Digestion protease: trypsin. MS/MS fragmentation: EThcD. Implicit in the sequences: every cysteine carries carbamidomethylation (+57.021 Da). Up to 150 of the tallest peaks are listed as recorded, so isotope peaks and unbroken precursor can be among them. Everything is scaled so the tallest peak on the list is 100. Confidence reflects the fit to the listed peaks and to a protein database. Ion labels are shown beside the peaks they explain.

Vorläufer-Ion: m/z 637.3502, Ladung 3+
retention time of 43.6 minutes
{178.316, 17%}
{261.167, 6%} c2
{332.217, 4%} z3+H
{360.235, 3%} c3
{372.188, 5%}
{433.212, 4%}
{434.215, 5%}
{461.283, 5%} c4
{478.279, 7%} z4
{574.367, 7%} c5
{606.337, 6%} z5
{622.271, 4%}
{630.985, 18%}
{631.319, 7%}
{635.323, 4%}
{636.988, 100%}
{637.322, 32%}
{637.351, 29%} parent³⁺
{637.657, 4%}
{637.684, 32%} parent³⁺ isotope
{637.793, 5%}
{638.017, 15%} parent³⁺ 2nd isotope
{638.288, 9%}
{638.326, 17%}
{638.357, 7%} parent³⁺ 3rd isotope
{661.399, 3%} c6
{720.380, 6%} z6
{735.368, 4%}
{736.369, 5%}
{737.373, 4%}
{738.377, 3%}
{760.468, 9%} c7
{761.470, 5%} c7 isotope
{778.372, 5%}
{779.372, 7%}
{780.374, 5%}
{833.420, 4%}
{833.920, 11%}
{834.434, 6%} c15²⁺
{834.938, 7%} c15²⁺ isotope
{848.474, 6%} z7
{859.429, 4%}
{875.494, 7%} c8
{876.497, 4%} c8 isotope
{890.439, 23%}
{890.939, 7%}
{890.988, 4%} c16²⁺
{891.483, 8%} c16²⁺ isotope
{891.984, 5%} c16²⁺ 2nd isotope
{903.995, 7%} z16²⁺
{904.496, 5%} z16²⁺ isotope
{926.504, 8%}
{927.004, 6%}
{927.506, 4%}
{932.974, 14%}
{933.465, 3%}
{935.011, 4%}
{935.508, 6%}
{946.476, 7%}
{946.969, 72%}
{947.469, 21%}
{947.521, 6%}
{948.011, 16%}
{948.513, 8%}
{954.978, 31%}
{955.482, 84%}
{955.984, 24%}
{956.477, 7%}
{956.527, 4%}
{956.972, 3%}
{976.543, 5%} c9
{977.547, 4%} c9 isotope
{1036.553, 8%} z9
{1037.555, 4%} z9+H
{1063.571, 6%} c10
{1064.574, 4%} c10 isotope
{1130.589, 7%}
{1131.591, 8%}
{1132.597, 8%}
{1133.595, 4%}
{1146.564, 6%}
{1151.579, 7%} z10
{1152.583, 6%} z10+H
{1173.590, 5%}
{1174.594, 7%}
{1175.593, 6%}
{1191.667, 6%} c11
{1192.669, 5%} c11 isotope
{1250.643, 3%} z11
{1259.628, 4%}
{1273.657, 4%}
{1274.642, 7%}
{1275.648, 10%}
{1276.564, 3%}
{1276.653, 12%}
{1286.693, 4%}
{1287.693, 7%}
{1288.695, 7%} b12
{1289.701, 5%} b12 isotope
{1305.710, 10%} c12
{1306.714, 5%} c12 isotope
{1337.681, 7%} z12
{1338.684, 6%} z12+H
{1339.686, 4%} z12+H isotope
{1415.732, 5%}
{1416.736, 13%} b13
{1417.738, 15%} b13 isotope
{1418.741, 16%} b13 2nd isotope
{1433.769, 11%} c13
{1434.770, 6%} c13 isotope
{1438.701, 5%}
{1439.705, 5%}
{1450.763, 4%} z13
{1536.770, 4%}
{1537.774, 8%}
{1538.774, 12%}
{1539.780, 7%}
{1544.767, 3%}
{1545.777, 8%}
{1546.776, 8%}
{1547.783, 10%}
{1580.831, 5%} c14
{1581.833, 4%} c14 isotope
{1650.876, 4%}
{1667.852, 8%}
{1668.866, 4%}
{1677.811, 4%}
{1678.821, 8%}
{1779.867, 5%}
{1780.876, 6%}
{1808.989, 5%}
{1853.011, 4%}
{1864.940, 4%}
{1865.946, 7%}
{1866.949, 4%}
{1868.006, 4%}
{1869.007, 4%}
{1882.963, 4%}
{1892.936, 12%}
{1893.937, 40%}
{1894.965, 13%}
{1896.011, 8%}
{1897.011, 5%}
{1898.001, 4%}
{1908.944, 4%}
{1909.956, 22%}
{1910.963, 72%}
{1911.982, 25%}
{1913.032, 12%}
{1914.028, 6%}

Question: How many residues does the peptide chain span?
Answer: Length: 17 residues.

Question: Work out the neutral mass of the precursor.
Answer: By the relation M = (m/z − 1.00728) × 3, M is 1909.029 Da.

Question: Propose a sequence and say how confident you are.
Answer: SRVTISVDTSKNQFSLK (99%)

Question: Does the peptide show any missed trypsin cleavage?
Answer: Uncut after R2 and K11; total 2.

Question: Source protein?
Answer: Immunoglobulin heavy variable 4-34 (IGHV4-34, P06331), residues 91 to 107 (other genes whose proteins hold it: 5).

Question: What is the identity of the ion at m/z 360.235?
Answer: That peak, m/z 360.235, is c3: the first 3 residues (SRV), charge 1+.